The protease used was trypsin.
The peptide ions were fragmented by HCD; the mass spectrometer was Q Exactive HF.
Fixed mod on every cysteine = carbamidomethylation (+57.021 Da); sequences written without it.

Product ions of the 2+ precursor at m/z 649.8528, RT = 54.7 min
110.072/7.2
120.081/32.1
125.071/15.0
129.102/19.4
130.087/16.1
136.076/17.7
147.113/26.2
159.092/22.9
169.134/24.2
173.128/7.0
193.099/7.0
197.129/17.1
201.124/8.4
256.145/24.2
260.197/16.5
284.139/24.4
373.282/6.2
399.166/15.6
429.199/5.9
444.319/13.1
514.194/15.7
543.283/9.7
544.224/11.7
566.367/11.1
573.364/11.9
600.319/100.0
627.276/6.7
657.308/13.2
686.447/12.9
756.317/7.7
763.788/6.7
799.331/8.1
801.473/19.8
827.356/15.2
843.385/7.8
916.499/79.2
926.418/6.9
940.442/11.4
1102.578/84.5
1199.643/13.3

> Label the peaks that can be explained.
m/z 147.113: y1
m/z 260.197: y2
m/z 373.282: y3
m/z 444.319: y4
m/z 573.364: y5
m/z 686.447: y6
m/z 801.473: y7
m/z 916.499: y8
m/z 1102.578: y9
m/z 600.319: y10++
m/z 197.129: b2
m/z 926.418: b8
m/z 129.102: y1-H2O
m/z 130.087: y1-NH3
m/z 543.283: y9-NH3++
m/z 169.134: a2
m/z 256.145: int PW-CO
m/z 284.139: int PW
m/z 399.166: int PWD
m/z 429.199: int DIEA
m/z 514.194: int PWDD
m/z 627.276: int PWDDI
m/z 756.317: int PWDDIE
m/z 159.092: Imm-W

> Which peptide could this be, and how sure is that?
{"VPWDDIEALLK": "99%"}